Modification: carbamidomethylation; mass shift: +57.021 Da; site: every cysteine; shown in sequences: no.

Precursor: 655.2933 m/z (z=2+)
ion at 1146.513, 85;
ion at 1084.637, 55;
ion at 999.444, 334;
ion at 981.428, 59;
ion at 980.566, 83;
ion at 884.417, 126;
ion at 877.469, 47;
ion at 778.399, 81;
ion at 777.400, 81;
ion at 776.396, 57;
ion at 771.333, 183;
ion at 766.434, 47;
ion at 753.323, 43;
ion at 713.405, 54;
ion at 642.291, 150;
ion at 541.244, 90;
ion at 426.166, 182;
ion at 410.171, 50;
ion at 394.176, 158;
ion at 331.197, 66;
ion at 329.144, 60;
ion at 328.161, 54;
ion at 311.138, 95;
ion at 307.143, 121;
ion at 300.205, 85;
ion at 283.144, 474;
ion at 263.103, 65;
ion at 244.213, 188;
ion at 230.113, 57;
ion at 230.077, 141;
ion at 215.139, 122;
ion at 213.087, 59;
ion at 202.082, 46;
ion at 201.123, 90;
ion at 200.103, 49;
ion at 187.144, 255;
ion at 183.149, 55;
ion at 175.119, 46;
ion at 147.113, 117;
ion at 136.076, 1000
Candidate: YFDIETFSCK [firm]
Molecular formula: C60H84N12O19S
Precursor error: +1.8 ppm
Explained intensity: 63%
Cleavages seen: 9 of 9
Protein's organism: Entamoeba histolytica
Fragment assignments:
- 147.113: y1
- 307.143: y2
- 394.176: y3
- 541.244: y4
- 642.291: y5
- 771.333: y6
- 884.417: y7
- 999.444: y8
- 1146.513: y9
- 311.138: b2
- 426.166: b3
- 753.323: y6-H2O
- 981.428: y8-H2O
- 283.144: a2
- 263.103: int(FD)
- 136.076: imm(Y)

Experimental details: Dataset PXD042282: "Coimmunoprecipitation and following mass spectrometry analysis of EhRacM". The sample comes from Entamoeba histolytica HM-1:IMSS. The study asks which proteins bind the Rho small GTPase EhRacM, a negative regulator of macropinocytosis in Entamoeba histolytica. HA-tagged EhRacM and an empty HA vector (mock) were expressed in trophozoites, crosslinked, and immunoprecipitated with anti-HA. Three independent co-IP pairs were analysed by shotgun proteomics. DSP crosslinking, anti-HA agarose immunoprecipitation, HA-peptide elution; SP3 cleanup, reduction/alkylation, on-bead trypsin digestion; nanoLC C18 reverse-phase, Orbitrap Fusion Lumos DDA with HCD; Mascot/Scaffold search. Experimental condition: strain: HM-1:IMSS; material: trophozoites; genotype: empty vector (pEhEx-HA mock); treatment: DSP crosslinking; medium: BIS medium; extract: anti-HA co-immunoprecipitation eluate. Proteolysis: trypsin. Acquired on Orbitrap Fusion Lumos.